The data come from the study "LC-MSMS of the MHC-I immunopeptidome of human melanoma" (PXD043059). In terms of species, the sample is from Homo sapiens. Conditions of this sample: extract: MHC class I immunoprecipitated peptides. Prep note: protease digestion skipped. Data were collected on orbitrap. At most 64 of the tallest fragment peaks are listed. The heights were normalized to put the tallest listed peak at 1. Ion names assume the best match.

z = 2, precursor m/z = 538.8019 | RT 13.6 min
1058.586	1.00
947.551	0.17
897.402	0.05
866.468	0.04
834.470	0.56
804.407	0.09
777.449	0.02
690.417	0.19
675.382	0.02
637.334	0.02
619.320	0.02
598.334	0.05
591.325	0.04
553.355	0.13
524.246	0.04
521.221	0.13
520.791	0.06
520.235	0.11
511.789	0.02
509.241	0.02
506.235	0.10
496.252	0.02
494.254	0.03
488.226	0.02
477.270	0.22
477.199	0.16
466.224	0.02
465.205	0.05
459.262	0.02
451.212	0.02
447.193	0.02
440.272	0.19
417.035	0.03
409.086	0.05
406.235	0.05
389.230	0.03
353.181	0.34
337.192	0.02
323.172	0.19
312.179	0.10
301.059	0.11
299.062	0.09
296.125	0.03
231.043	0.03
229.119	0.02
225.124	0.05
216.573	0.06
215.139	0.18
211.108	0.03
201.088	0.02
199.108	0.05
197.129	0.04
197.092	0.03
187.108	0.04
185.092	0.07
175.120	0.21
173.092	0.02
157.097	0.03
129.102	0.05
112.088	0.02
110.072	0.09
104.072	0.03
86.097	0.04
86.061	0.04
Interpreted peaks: 86.097 imm. L/I, 110.072 imm. H, 112.088 imm. R-NH3, 175.120 y1, 215.139 a2, 225.124 b2-H2O, 312.179 y2, 389.230 y6 2+, 440.272 y3, 496.252 a5, 506.235 b5-H2O, 524.246 b5, 553.355 y4, 619.320 b6-H2O, 637.334 b6, 690.417 y5, 777.449 y6, 834.470 y7, 947.551 y8
Hits:
- EIGSHIKHR: 99%
Molecular formula: C46H77N17O13; Precursor error: +0.5 ppm; Explained intensity: 38%; Backbone bonds with an ion: 8 of 8; From protein: Talin-1 (TLN1, Q9Y490); Measured neutral mass: 1075.589 Da; Residues whose order the peaks leave open: none